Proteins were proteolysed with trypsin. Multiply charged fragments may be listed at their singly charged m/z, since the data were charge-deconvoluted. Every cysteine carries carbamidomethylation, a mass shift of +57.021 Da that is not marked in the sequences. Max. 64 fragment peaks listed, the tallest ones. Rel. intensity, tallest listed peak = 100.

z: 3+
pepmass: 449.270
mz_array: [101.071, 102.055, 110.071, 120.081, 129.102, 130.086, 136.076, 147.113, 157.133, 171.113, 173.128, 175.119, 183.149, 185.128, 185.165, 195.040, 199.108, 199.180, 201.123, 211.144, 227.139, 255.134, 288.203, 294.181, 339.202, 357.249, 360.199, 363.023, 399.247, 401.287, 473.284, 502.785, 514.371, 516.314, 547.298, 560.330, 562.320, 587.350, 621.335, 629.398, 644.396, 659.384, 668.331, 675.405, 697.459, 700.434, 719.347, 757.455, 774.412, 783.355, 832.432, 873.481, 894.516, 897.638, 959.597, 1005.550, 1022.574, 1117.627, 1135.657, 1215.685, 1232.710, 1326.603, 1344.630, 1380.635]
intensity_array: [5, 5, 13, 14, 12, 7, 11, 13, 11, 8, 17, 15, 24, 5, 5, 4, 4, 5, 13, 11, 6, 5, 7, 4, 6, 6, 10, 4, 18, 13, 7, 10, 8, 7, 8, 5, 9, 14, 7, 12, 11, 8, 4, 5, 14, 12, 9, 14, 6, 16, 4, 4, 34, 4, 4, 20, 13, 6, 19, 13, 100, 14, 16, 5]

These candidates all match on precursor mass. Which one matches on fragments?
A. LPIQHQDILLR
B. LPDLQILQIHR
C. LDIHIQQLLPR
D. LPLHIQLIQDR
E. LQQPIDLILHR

Option A.

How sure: high, 99%
Peak identities: 101.071 imm. Q; 110.071 imm. H; 175.119 y1; 183.149 a2; 211.144 b2; 288.203 y2; 339.202 int PIQ; 401.287 y3; 502.785 y8-18(2+); 514.371 y4; 629.398 y5; 719.347 int PIQHQD; 757.455 y6; 832.432 b7; 894.516 y7; 1005.550 y8-17; 1022.574 y8; 1135.657 y9; 1215.685 y10-17; 1232.710 y10